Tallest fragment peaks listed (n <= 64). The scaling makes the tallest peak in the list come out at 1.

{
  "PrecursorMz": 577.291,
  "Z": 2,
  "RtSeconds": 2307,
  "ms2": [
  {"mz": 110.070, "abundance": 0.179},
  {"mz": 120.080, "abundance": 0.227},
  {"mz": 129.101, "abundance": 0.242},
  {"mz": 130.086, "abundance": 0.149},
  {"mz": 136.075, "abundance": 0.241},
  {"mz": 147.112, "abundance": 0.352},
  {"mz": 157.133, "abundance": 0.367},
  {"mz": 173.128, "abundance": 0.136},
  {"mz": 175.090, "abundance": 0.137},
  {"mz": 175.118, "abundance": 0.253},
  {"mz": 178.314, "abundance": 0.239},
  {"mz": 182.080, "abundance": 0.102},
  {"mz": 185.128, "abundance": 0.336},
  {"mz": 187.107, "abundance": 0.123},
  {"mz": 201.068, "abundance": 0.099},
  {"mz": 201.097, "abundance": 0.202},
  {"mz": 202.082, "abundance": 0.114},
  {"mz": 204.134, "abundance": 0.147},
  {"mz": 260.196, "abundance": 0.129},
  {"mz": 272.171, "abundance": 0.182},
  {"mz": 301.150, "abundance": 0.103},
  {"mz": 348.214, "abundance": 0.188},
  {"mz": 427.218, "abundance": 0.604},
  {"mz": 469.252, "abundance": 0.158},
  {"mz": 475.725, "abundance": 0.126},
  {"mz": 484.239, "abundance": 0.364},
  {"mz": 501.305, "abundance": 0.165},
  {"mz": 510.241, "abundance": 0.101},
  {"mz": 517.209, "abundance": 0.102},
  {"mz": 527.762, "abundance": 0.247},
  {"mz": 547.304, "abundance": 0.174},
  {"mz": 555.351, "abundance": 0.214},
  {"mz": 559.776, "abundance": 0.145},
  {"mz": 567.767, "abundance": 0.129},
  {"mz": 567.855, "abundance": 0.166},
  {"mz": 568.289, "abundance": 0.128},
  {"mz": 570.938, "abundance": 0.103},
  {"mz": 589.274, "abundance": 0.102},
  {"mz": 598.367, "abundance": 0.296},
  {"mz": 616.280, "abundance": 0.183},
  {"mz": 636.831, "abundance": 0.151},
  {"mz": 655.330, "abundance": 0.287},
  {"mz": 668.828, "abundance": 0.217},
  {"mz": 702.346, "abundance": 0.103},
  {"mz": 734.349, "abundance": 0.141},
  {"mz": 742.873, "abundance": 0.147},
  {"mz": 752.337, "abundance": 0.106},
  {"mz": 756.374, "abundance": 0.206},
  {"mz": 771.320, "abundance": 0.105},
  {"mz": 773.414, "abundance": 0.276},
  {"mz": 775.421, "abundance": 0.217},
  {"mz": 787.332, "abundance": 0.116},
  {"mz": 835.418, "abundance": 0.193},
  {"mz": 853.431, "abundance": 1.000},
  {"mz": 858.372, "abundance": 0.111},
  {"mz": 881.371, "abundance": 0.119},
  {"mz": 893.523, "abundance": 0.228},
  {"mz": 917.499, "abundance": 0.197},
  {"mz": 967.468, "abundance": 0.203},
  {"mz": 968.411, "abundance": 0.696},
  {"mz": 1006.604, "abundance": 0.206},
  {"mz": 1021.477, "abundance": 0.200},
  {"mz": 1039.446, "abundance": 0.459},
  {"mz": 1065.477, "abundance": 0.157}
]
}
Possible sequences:
1. VSNPTWANHK [confident]
Molecular formula: C51H76N16O15 | Matched intensity: 34% | Bonds covered: 7 of 9 | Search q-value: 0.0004 | Residues the ladder does not order: P4-T5, N8-H9
Annotation:
immonium H: 110.070
y1-H2O: 129.101
y1-NH3: 130.086
y1: 147.112
b2: 187.107
b3: 301.150
y7++: 427.218
y4: 469.252
y8-NH3++: 475.725
y8++: 484.239
y9++: 527.762
prec-H2O++: 568.289
y5: 655.330
b7: 756.374
y7-H2O: 835.418
y7: 853.431
y8: 967.468

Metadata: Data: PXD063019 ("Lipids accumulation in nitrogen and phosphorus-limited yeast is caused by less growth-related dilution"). The study's record names Yarrowia lipolytica and Rhodotorula toruloides. Conditions of this sample: strain: IFO0880; material: cells; method: label-free data-dependent acquisition, Orbitrap Fusion Lumos. Enzyme used for proteolysis: trypsin. Ion dissociation was performed by HCD.